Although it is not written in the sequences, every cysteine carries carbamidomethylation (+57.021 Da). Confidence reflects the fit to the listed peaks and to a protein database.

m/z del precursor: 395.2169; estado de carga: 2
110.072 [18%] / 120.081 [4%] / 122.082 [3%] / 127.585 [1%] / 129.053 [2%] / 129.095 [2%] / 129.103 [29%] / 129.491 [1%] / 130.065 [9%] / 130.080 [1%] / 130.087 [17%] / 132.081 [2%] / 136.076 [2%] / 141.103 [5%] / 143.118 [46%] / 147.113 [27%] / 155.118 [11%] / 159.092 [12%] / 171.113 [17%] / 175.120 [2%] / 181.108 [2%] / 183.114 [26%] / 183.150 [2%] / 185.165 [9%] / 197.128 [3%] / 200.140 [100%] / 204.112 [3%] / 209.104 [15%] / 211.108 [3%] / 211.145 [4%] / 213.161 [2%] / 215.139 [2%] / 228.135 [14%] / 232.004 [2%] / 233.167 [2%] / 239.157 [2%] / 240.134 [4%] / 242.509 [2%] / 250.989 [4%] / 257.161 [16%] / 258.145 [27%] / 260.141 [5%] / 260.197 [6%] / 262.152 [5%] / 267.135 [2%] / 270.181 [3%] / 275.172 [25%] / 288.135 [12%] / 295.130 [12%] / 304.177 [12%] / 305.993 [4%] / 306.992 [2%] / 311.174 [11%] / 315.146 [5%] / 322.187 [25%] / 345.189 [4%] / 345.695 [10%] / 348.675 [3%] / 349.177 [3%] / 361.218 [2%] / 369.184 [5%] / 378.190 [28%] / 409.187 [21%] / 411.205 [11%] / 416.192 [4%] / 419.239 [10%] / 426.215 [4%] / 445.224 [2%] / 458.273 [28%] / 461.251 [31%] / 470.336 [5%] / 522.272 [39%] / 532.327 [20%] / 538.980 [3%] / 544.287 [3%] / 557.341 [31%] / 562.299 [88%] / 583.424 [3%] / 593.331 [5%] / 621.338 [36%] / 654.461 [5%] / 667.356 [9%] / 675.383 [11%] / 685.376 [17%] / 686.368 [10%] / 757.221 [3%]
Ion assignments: 129.103 = y1-H2O; 130.087 = y1-NH3; 147.113 = y1; 159.092 = W immonium; 200.140 = a2; 211.108 = b2-NH3; 228.135 = b2; 257.161 = y2-H2O; 258.145 = y2-NH3; 275.172 = y2; 311.174 = b3-H2O; 416.192 = internal-TWQ; 461.251 = y3; 544.287 = y4-H2O; 562.299 = y4; 675.383 = y5
Match: NLTWQK [confident, 99%]
Chemical formula: C36H56N10O10
Calculated monoisotopic mass: 788.4181 Da
Matched intensity: 40%
Cleavages seen: 5 of 5
From protein: Interleukin-12 receptor subunit beta-2 (IL12RB2, Q99665)
Position in protein: 166-171
Taxon: Homo sapiens

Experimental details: The sample was obtained from Homo sapiens. Proteins were proteolysed with trypsin. The method of fragmentation was HCD.